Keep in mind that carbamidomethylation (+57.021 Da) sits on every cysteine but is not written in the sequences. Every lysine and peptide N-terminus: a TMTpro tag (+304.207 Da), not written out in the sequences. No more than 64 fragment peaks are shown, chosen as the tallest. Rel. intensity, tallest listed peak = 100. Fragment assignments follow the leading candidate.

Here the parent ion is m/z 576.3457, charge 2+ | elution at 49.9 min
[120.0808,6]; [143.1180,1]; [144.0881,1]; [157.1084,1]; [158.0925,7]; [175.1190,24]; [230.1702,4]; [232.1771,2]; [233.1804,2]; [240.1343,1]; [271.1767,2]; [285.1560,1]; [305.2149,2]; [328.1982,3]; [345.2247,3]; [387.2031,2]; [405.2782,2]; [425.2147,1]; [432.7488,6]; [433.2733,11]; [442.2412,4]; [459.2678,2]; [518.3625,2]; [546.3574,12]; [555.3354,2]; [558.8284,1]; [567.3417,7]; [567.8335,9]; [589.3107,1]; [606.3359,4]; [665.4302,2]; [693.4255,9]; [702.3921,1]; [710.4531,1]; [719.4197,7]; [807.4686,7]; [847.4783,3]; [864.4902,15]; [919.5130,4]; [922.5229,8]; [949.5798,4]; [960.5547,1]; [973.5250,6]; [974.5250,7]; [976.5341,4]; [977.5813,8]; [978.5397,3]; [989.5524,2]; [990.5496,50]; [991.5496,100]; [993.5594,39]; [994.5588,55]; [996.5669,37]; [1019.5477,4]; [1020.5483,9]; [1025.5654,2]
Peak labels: {"175.1190": "y1+ +R", "345.2247": "y3+ +GL", "459.2678": "y4+ +N", "606.3359": "y5+ +F", "719.4197": "y6+ +L", "433.2733": "b1+ +Q", "546.3574": "b2+ +L", "693.4255": "b3+ +F", "807.4686": "b4+ +N", "864.4902": "b5+ +G", "977.5813": "b6+ +L", "157.1084": "y1-H2O+", "158.0925": "y1-NH3+", "271.1767": "y2-NH3+", "328.1982": "y3-NH3+", "442.2412": "y4-NH3+", "589.3107": "y5-NH3+", "702.3921": "y6-NH3+", "960.5547": "b6-NH3+", "405.2782": "a1+", "518.3625": "a2+", "665.4302": "a3+", "949.5798": "a6+", "567.3417": "parent-H2O++", "567.8335": "parent-NH3++", "285.1560": "NGL internal", "120.0808": "imm F", "305.2149": "whole tag"}
Rank 1: QLFNGLR
P(correct): 99%
Other candidates: none found
Modifications: only the fixed ones; Elemental formula: C46[13C]7H87N13[15N]2O13; Theoretical neutral mass: 1150.6783 Da; Mass error: -1.3 ppm; Share of listed intensity explained: 30%; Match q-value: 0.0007; Organism: Mus musculus; Order not shown by the fragments: none

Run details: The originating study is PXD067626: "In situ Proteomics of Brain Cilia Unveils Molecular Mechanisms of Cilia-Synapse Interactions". Sample from Mus musculus. Enzyme: trypsin. Method used for fragmentation: HCD.